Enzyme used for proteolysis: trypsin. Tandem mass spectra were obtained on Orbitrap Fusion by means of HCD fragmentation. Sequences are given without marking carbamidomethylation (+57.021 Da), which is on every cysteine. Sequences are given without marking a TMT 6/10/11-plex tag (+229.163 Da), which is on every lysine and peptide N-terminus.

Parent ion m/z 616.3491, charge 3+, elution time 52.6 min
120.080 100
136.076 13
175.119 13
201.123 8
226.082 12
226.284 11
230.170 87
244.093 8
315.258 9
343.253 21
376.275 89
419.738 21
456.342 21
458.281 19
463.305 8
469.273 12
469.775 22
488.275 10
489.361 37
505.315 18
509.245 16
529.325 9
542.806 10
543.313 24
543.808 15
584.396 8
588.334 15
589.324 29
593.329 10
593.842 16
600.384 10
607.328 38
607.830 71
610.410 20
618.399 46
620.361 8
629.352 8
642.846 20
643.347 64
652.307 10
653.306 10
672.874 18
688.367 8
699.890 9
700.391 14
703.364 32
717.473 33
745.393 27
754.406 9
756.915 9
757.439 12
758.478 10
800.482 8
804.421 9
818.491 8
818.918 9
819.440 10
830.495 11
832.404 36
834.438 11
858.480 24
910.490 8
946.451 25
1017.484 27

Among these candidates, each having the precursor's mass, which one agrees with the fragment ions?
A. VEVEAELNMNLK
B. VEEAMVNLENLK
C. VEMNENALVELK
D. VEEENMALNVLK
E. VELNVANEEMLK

Candidate C.

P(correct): 0.99
Ion assignments:
ion	m/z
tag ion	230.170
y1	376.275
b2	458.281
y2	489.361
b3	589.324
y3-H2O	600.384
y3	618.399
b4	703.364
y4	717.473
b5	832.404
b6	946.451
b7	1017.484